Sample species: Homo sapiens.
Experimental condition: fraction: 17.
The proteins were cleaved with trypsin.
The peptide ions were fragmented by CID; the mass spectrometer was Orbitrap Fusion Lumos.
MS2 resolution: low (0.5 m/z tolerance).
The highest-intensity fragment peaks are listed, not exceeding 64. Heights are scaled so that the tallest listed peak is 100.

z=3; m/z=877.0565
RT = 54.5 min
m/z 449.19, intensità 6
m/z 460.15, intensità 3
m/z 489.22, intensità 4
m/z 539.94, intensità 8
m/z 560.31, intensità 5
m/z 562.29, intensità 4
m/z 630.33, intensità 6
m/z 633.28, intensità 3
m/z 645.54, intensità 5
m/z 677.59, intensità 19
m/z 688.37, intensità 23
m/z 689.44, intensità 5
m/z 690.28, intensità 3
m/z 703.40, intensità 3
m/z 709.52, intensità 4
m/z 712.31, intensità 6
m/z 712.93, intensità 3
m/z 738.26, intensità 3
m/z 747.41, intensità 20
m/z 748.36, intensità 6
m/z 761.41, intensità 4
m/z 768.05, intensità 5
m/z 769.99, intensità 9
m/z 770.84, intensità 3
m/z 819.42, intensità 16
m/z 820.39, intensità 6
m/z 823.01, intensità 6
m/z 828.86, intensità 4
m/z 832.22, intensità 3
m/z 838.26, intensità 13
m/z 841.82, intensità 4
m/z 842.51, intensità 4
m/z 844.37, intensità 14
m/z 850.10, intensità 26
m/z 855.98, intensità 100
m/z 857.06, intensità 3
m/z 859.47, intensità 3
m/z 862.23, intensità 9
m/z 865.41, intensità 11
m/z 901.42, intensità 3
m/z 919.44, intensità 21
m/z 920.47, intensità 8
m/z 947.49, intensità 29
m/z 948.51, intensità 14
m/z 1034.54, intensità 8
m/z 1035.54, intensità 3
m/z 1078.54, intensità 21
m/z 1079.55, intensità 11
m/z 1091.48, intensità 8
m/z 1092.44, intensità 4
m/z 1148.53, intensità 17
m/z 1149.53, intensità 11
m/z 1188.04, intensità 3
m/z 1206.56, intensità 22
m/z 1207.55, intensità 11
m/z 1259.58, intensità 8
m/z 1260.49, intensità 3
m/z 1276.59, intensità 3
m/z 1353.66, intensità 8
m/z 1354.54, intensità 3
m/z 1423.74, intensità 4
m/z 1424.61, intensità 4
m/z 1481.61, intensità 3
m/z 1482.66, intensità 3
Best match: (+229.16)-MQAQMQMQM(+15.99)QGGDGDGGALGHHV (0.98)
Modifications: a TMT 6/10/11-plex tag on the N-terminus and oxidation on M9
Error: -1.1 ppm
Backbone bonds with an ion: 17 of 22
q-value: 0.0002
From protein: Septin-2 (SEPTIN2, Q15019)
Position in protein: 339-361
Organism: Homo sapiens
Observed mass: 2628.148 Da
Residues the ladder does not order: M1-Q2, G12-D13, G14-D15, G20-H21
Ion assignments: 449.19: y(4), 489.22: b(2), 539.94: b(7)(2+), 560.31: b(3), 562.29: y(5), 633.28: y(6), 677.59: b(9)(2+), 688.37: b(4), 689.44: b(4) isotope, 712.31: y(15)(2+), 747.41: y(8), 748.36: y(8) isotope, 769.99: b(11)(2+), 819.42: b(5), 820.39: b(5) isotope, 838.26: b(22)(3+), 841.82: y(17)(2+), 844.37: y(9)-H2O, 855.98: b(13)(2+), 901.42: y(10)-H2O, 919.44: y(10), 920.47: y(10) isotope, 947.49: b(6), 948.51: b(6) isotope, 1078.54: b(7), 1079.55: b(7) isotope, 1091.48: y(12), 1092.44: y(12) isotope, 1148.53: y(13), 1149.53: y(13) isotope, 1188.04: b(21)(2+), 1206.56: b(8), 1207.55: b(8) isotope, 1259.58: y(14)-NH3, 1260.49: y(14)-NH3 isotope, 1276.59: y(14), 1353.66: b(9), 1354.54: b(9) isotope, 1423.74: y(15), 1424.61: y(15) isotope, 1481.61: b(10), 1482.66: b(10) isotope